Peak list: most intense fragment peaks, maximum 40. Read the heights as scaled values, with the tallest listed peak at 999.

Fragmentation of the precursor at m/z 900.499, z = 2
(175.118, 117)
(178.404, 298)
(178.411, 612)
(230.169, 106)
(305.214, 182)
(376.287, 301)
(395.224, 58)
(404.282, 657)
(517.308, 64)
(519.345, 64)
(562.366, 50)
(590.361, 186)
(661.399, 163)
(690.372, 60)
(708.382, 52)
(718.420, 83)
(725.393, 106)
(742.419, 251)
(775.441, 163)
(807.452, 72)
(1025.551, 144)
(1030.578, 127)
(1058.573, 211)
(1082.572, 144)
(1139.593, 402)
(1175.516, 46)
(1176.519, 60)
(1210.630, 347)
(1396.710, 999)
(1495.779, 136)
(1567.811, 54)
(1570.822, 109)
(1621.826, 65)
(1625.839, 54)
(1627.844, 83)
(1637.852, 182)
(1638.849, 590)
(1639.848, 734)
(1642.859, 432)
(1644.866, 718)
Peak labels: y1 (175.118); tag ion (305.214); a1 (376.287); b1 (404.282); y5 (517.308); a2 (562.366); b2 (590.361); b3 (661.399); b4 (718.420); y7-NH3 (725.393); y7 (742.419); b5 (775.441); y9 (1025.551); a7 (1030.578); b7 (1058.573); y10 (1082.572); y11 (1139.593); y12 (1210.630); y13 (1396.710)
Match: [TMTpro]-VWAGGPWPQGATLR [0.99]
Modified residues: a TMTpro tag on the N-terminus
Formula: C78[13C]7H127N21[15N]2O20
Calculated monoisotopic mass: 1798.9803 Da
Intensity explained: 51%
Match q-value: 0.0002
Neutral mass: 1798.983 Da
Cleavage: one end was not made by the enzyme
Stretches of unproven order: P6-W7, P8-Q9, G10-L13

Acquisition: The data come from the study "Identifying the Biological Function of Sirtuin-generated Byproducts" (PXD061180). The specimen is from Homo sapiens. Conditions of this sample: strain: HCT116; material: cell lysate; extract: soluble fraction after 48-58 °C heat gradient; multiplexed treatments: water control, O-acetyl-ADP-ribose, ADP-ribose, nicotinamide, NAD, AMP (1 mM each). Proteins were subjected to digestion with trypsin. Data were collected with HCD fragmentation on Orbitrap Fusion Lumos.